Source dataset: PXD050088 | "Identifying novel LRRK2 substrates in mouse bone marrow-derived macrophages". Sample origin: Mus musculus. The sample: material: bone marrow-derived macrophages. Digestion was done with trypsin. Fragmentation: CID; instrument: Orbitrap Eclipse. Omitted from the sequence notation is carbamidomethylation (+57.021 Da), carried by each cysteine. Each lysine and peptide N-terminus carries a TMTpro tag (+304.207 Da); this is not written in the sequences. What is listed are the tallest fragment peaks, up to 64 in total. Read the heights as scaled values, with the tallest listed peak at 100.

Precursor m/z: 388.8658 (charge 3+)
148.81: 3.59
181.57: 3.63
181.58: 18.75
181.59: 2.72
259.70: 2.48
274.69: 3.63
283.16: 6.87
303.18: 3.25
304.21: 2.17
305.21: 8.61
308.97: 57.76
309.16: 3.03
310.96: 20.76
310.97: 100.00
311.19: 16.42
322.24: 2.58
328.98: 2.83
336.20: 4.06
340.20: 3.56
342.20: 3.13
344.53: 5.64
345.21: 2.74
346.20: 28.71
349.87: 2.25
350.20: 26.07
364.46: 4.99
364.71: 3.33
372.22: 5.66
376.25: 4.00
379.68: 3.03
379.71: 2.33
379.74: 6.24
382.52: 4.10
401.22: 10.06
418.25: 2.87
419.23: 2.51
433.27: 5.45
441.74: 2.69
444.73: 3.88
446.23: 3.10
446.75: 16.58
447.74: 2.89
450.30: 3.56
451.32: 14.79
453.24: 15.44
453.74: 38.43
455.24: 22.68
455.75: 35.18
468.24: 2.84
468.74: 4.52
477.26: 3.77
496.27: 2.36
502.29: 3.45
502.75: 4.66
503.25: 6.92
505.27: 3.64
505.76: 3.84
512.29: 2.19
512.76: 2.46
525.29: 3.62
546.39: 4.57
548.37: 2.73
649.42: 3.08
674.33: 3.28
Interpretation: AGS[Phospho]FSRR (confidence 0.90)
PTMs: phosphorylation on S3 | Calculated mass: 1163.5773 Da | Matched intensity: 10% | Bonds covered: 4 of 6 | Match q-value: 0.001 | Order not fixed by the main ion series: S5-R7
Ion assignments:
148.81: 3.59 ?
181.57: 3.63 ?
181.58: 18.75 ?
181.59: 2.72 ?
259.70: 2.48 ?
274.69: 3.63 ?
283.16: 6.87 y4 2+
303.18: 3.25 ?
304.21: 2.17 ?
305.21: 8.61 whole tag
308.97: 57.76 ?
309.16: 3.03 ?
310.96: 20.76 ?
310.97: 100.00 ?
311.19: 16.42 ?
322.24: 2.58 ?
328.98: 2.83 ?
336.20: 4.06 ?
340.20: 3.56 ?
342.20: 3.13 ?
344.53: 5.64 ?
345.21: 2.74 ?
346.20: 28.71 ?
349.87: 2.25 ?
350.20: 26.07 ?
364.46: 4.99 ?
364.71: 3.33 ?
372.22: 5.66 ?
376.25: 4.00 b1
379.68: 3.03 ?
379.71: 2.33 ?
379.74: 6.24 ?
382.52: 4.10 ?
401.22: 10.06 y3-NH3
418.25: 2.87 y3
419.23: 2.51 ?
433.27: 5.45 b2
441.74: 2.69 ?
444.73: 3.88 ?
446.23: 3.10 ?
446.75: 16.58 b6-H3PO4 2+
447.74: 2.89 ?
450.30: 3.56 ?
451.32: 14.79 ?
453.24: 15.44 ?
453.74: 38.43 ?
455.24: 22.68 ?
455.75: 35.18 ?
468.24: 2.84 ?
468.74: 4.52 ?
477.26: 3.77 ?
496.27: 2.36 ?
502.29: 3.45 b3-H3PO4
502.75: 4.66 ?
503.25: 6.92 ?
505.27: 3.64 ?
505.76: 3.84 ?
512.29: 2.19 ?
512.76: 2.46 ?
525.29: 3.62 ?
546.39: 4.57 ?
548.37: 2.73 ?
649.42: 3.08 ?
674.33: 3.28 ?